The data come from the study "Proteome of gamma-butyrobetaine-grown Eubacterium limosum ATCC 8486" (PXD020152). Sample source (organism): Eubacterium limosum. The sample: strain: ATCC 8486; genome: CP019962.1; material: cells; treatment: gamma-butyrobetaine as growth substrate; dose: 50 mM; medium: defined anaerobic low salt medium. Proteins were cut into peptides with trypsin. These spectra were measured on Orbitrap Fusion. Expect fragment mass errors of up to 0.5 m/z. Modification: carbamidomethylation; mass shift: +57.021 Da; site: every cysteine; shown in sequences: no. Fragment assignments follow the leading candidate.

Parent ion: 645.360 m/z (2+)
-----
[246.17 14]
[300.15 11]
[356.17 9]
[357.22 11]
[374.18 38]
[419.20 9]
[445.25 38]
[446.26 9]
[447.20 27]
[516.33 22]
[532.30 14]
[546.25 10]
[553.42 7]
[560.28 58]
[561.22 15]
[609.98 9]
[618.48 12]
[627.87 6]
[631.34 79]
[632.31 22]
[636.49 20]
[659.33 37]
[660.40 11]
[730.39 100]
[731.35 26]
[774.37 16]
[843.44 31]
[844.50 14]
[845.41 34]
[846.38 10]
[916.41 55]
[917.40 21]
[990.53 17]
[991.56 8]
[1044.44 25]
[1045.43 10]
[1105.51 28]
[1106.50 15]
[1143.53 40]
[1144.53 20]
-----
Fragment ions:
  246.17 y2+
  374.18 y3+
  445.25 y4+
  516.33 y5+
  631.34 y6+
  730.39 y7+
  843.44 y8+
  990.53 y9+
  1105.51 y10+
  553.42 y10++
  609.98 y11++
  300.15 b3+
  447.20 b4+
  560.28 b5+
  659.33 b6+
  774.37 b7+
  845.41 b8+
  916.41 b9+
  1044.44 b10+
  1143.53 b11+
  356.17 y3-H2O+
  357.22 y3-NH3+
  419.20 a4+
  532.30 a5+
  636.49 prec-H2O++
  446.26 y4+ iso1
  561.22 b5+ iso1
  632.31 y6+ iso1
  660.40 b6+ iso1
  731.35 y7+ iso1
  844.50 y8+ iso1
  846.38 b8+ iso1
  917.40 b9+ iso1
  991.56 y9+ iso1
  1045.43 b10+ iso1
  1106.50 y10+ iso1
  1144.53 b11+ iso1
Rank 1: AIDFLVDAAQVK, 99%
PTMs: none; Chemical formula: C59H96N14O18; Theoretical neutral mass: 1288.7027 Da; Intensity explained: 97%; Cleavages seen: 11 of 11; Protein: Trigger factor (tig, A0ABT5UNS9); Position in protein: 417-428; Species: Eubacterium limosum; Neutral mass: 1288.705 Da; Residues whose order the peaks leave open: none